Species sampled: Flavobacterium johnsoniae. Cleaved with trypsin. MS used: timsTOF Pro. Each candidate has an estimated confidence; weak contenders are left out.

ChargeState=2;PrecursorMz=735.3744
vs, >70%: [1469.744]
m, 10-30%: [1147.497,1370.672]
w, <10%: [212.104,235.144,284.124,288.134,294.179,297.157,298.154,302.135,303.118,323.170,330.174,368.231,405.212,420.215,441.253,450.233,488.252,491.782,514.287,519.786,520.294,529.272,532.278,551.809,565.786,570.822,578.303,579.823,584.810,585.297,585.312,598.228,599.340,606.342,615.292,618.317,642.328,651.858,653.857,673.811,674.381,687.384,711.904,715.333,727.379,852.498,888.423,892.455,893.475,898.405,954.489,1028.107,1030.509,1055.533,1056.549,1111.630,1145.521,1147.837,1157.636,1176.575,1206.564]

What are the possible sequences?
1. VSDLYHNSLFFK, probability 99%

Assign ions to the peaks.
- precursor, 1469.744
- y11, 1370.672
- y2, 294.179
- y8, 1055.533
- b10, 1176.575
- b6, 715.333
- b3, 302.135
- y7, 892.455
- y9^2 iso1, 585.312
- y10^2, 642.328
- y3, 441.253
- b8-18, 898.405
- b3-18, 284.124
- y9^2, 584.810

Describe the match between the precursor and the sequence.
With a calculated m/z of 735.3748, the error comes to -0.6 ppm.

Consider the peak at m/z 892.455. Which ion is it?
The peak at m/z 892.455 comes from y7, that is, the last 7 residues (HNSLFFK), charge 1+.